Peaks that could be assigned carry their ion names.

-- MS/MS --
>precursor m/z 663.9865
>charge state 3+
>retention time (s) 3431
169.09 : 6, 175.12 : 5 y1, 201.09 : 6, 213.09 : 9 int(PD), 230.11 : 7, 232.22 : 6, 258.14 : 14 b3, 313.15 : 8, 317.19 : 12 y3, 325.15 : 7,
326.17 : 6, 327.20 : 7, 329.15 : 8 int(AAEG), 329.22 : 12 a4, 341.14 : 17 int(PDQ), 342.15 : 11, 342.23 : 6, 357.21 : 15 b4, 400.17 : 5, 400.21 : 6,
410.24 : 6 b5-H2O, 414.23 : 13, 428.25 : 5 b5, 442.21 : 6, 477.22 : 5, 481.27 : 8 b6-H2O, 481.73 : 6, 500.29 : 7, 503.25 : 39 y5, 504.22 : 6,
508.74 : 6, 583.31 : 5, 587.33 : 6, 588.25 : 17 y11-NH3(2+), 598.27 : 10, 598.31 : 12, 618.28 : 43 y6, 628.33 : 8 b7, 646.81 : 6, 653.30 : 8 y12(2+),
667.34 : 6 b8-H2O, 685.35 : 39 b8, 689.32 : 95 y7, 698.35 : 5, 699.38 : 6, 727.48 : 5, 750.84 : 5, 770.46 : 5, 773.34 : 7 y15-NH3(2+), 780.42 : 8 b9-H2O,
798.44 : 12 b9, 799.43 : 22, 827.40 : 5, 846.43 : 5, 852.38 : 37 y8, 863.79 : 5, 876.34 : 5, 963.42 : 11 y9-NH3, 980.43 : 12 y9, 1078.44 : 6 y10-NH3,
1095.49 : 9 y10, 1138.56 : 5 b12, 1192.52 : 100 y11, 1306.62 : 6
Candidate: SLGVAAEGIPDQYADGEAAR (confident)
Modifications: none; Molecular formula: C84H132N24O32; Calculated mass: 1988.9439 Da; Explained intensity: 70%; Bond coverage: 14 of 19; Protein match: Glycine N-methyltransferase (Gnmt, P13255); Position in protein: 10-29; Species: Rattus norvegicus; Observed mass: 1988.938 Da; Order not shown by the fragments: S1-G3, A6-E7, G16-E17

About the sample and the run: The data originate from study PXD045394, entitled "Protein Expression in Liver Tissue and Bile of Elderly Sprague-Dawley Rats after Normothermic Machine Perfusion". This sample is of Rattus norvegicus origin. Conditions of this sample: strain: Sprague-Dawley; material: liver tissue. Digested with trypsin. The mass spectrometer used for acquisition was impact II.